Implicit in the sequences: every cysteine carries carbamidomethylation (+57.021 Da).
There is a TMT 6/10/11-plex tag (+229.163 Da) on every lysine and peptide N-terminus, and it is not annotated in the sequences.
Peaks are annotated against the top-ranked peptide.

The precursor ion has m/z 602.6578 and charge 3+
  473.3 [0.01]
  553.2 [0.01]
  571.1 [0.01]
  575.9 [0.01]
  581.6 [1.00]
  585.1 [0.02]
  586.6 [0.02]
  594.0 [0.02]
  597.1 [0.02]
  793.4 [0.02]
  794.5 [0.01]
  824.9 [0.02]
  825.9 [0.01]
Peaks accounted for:
597.1,p-H2O³⁺
Shortlist: {"GEEASQAQM[Oxidation]RPK": "tentative"}
Precursor neutral mass: 1804.952 Da

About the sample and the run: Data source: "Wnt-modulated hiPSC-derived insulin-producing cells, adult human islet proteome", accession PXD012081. Species: Homo sapiens. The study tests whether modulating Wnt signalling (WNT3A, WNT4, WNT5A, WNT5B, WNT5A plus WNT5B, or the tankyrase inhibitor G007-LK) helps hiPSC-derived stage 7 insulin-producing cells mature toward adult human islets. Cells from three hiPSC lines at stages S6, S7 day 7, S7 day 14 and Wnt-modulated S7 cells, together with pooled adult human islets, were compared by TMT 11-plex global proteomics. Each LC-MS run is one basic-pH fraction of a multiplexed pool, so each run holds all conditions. The sample: run type: fraction series; material: hiPSC-derived pancreatic endocrine cells and adult pancreatic islets (mixed in TMT pool); extract: basic pH reversed-phase peptide fraction. Digestion of the proteins employed trypsin. These are CID spectra acquired on Orbitrap Fusion. Expect fragment mass errors of up to 0.5 m/z.